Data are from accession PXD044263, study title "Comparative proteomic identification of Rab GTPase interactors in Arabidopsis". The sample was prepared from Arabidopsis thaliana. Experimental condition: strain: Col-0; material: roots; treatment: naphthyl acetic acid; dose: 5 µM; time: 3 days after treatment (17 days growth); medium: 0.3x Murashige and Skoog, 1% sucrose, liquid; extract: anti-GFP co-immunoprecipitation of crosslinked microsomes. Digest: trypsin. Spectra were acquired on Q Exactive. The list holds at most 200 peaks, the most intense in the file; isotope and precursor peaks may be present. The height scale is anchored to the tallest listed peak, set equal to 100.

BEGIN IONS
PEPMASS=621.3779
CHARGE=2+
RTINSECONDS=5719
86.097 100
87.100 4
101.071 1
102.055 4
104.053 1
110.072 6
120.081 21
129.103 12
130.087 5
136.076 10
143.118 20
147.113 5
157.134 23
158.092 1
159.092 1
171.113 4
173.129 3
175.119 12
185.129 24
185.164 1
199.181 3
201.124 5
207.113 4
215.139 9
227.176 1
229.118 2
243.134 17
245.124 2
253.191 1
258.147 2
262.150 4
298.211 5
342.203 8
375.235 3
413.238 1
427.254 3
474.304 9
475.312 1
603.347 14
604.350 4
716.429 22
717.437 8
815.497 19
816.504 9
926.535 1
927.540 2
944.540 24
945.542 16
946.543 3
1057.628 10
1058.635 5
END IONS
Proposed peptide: ALIEVLEVLSR
How sure: 0.99
Modifications: none; Theoretical neutral mass: 1240.7391 Da; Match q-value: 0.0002
Peak identities:
- 86.097: L/I immonium
- 87.100: L/I immonium 13C
- 102.055: E immonium
- 157.134: a(2)
- 158.092: y(1)-NH3
- 173.129: int. LS-CO
- 175.119: y(1)
- 185.129: b(2)
- 199.181: int. LI-CO
- 201.124: int. LS
- 215.139: int. IE-CO
- 227.176: int. LI
- 229.118: int. EV
- 243.134: int. IE
- 245.124: y(2)-NH3
- 262.150: y(2)
- 298.211: b(3)
- 342.203: int. IEV
- 375.235: y(3)
- 427.254: b(4)
- 474.304: y(4)
- 475.312: y(4) 13C
- 603.347: y(5)
- 604.350: y(5) 13C
- 716.429: y(6)
- 717.437: y(6) 13C
- 815.497: y(7)
- 816.504: y(7) 13C
- 926.535: y(8)-H2O
- 944.540: y(8)
- 945.542: y(8) 13C
- 946.543: y(8) 13C2
- 1057.628: y(9)
- 1058.635: y(9) 13C